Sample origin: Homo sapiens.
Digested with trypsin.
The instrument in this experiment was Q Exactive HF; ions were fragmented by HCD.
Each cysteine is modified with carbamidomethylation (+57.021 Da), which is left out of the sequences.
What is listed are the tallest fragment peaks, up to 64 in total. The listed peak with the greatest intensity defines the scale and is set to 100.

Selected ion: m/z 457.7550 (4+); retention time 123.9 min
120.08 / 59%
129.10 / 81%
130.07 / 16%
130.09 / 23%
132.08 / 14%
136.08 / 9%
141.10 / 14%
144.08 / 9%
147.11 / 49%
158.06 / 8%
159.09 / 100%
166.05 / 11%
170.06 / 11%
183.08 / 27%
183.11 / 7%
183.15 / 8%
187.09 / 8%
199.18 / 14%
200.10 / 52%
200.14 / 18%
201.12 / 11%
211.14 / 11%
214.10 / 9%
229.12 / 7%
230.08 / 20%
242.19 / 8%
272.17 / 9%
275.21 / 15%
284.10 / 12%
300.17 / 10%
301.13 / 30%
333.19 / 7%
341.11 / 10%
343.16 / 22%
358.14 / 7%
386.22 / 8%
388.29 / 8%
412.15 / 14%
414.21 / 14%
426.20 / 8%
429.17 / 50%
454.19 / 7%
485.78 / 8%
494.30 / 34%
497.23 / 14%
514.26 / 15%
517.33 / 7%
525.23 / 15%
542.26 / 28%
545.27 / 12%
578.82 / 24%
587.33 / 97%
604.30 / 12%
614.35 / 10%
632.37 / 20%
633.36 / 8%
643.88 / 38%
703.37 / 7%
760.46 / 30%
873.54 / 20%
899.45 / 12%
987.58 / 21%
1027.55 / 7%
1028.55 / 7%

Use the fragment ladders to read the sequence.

The precursor, m/z 457.7550 with charge state 4+, has neutral mass 1826.991 Da.

y series (read from the C-terminus; start 19.018, water plus a proton):
y1 147.11: +128.09 = K
y2 275.21: +128.10 = K
y3 388.29: +113.08 = L/I
y4 517.33: +129.04 = E
y5 632.37: +115.04 = D
y6 760.46: +128.09 = K
y7 873.54: +113.08 = L/I
y8 987.58: +114.04 = N
Delta mass, final y ion to intact peptide (MH+): 840.42 = an unassigned stretch

The b series is read from the N-terminus and starts from a proton (1.007):
b2 200.10: +199.09 = a gap (could be A + Q, in either order)
b4 429.17: +229.07 = a gap (could be D + N, in either order)
b5 542.26: +113.09 = L/I

Across the two ladders, b 542.26 to the complement of y 987.58: 299.17 = a gap (could be L/I + W, in either order)

Together the steps give [199.09 Da][229.07 Da]L[299.17 Da]NLKDELKK, with each open stretch written as its mass. I and L are not distinguished.

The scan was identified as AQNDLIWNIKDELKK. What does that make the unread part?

199.09: AQ, 199.096 by calculation
229.07: ND, 229.070 by calculation
299.17: IW, 299.163 by calculation
The whole peptide comes to 1826.989 Da, against 1826.991 measured.

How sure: near certain
Peaks accounted for:
- imm W, 159.09
- y9^2+, 587.33
- y1-H2O, 129.10
- b2, 200.10
- b4, 429.17
- y1, 147.11
- y10^2+, 643.88
- y8^2+, 494.30
- y6, 760.46
- internal WN, 301.13
- b5, 542.26
- b2-NH3, 183.08
- y9-NH3^2+, 578.82
- y1-NH3, 130.09
- internal NDL, 343.16
- y8, 987.58
- y5, 632.37
- internal ND, 230.08
- y7, 873.54
- b5-NH3, 525.23
- y2, 275.21
- a5, 514.26
- b4-NH3, 412.15
- internal DL-CO, 201.12
- y5-H2O, 614.35
- internal IW, 300.17
- internal IW-CO, 272.17
- y3, 388.29
- y8-NH3^2+, 485.78
- internal IK, 242.19
- internal DL, 229.12
- internal QND, 358.14
- y4, 517.33